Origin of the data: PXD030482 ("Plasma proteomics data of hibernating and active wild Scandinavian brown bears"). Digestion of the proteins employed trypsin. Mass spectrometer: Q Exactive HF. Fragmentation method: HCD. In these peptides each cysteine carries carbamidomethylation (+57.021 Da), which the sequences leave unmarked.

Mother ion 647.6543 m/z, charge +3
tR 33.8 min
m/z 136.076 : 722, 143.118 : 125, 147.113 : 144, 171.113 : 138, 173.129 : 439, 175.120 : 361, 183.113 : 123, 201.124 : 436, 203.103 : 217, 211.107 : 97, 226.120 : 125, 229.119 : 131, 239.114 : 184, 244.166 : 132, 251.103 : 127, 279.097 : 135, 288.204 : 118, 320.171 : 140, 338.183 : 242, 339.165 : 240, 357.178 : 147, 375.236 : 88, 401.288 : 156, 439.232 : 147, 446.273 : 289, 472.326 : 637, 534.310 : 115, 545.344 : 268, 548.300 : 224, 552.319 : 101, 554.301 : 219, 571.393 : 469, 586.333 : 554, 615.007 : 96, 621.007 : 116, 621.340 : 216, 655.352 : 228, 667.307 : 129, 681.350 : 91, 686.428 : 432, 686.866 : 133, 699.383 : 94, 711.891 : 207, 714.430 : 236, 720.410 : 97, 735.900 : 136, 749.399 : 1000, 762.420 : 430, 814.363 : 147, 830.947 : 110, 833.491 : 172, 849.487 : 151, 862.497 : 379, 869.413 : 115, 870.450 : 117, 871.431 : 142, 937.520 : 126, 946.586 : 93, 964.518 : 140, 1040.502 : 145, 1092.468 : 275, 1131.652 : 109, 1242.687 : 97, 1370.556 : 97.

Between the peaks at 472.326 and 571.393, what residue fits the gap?
Here the gap is 99.067, a match for valine (V) with its residue mass of 99.068.

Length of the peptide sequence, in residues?
16 residues long.

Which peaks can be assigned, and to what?
175.120 y_1 | 288.204 y_2 | 401.288 y_3 | 472.326 y_4 | 571.393 y_5 | 686.428 y_6 | 849.487 y_7 | 964.518 y_8 | 667.307 b_6 | 1092.468 b_9 | 1370.556 b_11 | 203.103 a_2 | 136.076 Y immonium

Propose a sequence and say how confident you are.
TEGIHEFYDYDVALIR (0.99)

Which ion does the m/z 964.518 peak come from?
The ion y_8 accounts for m/z 964.518: the last 8 residues (DYDVALIR), charge 1+.

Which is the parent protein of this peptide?
Complement factor B (CFB, A0A452SH51, Ursus americanus), residues 566 to 581 (other genes whose proteins hold it: 1).